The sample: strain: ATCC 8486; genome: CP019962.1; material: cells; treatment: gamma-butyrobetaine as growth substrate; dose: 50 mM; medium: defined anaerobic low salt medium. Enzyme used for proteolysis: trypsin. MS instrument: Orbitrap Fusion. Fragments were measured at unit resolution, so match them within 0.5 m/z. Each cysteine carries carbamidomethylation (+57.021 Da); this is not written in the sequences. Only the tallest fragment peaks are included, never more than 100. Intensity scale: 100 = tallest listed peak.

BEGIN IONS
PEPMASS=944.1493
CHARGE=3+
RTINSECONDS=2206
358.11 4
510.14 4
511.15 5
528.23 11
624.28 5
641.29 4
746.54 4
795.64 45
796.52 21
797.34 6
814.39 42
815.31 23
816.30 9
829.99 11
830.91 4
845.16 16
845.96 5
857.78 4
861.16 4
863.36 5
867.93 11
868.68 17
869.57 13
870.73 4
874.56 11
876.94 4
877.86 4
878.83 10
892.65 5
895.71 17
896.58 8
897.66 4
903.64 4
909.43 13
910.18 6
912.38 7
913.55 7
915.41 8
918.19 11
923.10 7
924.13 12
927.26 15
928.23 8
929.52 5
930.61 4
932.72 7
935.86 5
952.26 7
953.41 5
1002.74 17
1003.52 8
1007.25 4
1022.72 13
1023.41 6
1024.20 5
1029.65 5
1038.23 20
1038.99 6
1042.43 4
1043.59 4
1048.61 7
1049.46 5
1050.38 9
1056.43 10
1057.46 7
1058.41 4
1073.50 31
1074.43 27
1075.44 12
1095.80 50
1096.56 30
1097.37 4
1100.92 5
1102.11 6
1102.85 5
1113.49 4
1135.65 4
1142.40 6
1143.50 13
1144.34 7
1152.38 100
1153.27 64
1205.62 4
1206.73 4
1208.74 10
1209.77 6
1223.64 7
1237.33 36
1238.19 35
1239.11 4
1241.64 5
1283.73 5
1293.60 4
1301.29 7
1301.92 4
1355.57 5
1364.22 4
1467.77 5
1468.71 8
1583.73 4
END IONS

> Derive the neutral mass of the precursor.
Subtract 1.00728 from the m/z and multiply the result by 3: 2829.426 Da.

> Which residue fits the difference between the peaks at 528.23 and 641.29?
Delta = 113.06; match: leucine or isoleucine (L/I) (residue mass 113.08).

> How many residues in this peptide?
Residues: 26.

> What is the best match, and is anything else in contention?
#1 NDQGIIDATLTVPGDLENKYQEALGR, 99%

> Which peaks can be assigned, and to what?
358.11: b3, 528.23: b5, 624.28: b6-NH3, 641.29: b6, 795.64: y14^2, 845.16: y15^2, 867.93: y24^3 or b17-H2O^2, 895.71: y16^2, 1002.74: y18^2, 1038.23: y19^2, 1095.80: y20^2, 1152.38: y21^2, 1208.74: y22^2, 1223.64: b12-H2O, 1237.33: y23^2, 1241.64: b12, 1301.29: y24^2

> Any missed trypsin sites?
The count is 1, after K19.

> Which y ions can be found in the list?
y14, y15, y16, y18, y19, y20, y21, y22, y23 and y24.